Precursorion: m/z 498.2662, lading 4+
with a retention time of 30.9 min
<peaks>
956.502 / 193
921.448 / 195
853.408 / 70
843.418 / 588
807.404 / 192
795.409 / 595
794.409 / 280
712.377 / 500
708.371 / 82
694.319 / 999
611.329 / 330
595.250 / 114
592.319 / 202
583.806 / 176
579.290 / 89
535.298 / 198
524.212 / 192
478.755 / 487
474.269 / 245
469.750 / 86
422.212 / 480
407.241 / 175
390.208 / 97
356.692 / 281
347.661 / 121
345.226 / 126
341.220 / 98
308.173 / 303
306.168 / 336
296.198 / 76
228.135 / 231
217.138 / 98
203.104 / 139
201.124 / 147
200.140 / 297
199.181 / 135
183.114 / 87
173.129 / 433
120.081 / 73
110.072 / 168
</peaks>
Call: VAHVGDDINLIMTHELGR, good
PTMs: none
Formula: C85H140N26O27S
Monoisotopic mass: 1989.0102 Da
Precursor mass error: +12.8 ppm
Observed mass: 1989.036 Da
Residues the ladder does not order: V1-H3, G5-D6, L16-R18
Annotation: b7 (694.319); y7 (843.418); y6 (712.377); y8²⁺ (478.755); y7²⁺ (422.212); y5²⁺ (306.168); y5 (611.329); b3 (308.173); internal IN-CO (200.140); y6²⁺ (356.692); y4 (474.269); internal IN (228.135); y10²⁺ (592.319); y9²⁺ (535.298); b9 (921.448); y8 (956.502); b8 (807.404); y10-NH3²⁺ (583.806); b4 (407.241); imm(H) (110.072); y3 (345.226); b7²⁺ (347.661); internal INL (341.220); b6 (579.290); y8-H2O²⁺ (469.750)

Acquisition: Taxonomy: Desulfofundulus sp. TPOSR. Sample conditions: strain: TPOSR (DSM 110707); genome: GCF_011393055.1; material: cells; treatment: methanol (20 mM) as electron donor; time: mid-exponential phase. Enzymatic digestion was performed using trypsin. Acquisition details: instrument Orbitrap Exploris 480, fragmentation HCD.